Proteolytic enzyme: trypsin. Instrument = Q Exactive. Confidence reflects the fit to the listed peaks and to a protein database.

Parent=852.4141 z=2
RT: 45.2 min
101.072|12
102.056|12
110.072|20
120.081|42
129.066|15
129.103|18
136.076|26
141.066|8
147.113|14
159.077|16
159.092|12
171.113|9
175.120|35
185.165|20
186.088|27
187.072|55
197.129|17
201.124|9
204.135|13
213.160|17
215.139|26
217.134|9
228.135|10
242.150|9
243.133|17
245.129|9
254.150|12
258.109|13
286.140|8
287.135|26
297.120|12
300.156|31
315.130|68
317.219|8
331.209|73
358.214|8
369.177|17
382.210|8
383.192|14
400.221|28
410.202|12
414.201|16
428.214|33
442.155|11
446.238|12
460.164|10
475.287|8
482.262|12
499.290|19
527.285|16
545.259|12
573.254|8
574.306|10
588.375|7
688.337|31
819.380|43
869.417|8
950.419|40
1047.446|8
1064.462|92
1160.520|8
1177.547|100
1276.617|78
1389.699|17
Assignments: y10 (1177.547), y9 (1064.462), y11 (1276.617), y3 (331.209), b4 (315.130), GE internal (187.072), y7 (819.380), y8 (950.419), y1 (175.120), b5 (428.214), GEI internal (300.156), y6 (688.337), a5 (400.221), b3 (186.088), EI-CO internal (215.139), a4 (287.135), IV-CO internal (185.165), a6 (499.290), y12 (1389.699), EI internal (243.133), IV internal (213.160), GE-CO internal (159.077), b6 (527.285), b2 (129.066), AGE internal (258.109), b5-H2O (410.202), a2 (101.072), imm E (102.056), y4 (446.238), b4-H2O (297.120), LN internal (228.135), y9-NH3 (1047.446), y10-NH3 (1160.520)
Plausible peptides: {"GAGEIVLNMMNQDGVR": "almost certain, 99%"}
Modified residues: none
Precursor mass error: +0.3 ppm
Matched intensity: 72%
Bonds covered: 12 of 15
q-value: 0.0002
Neutral mass: 1702.814 Da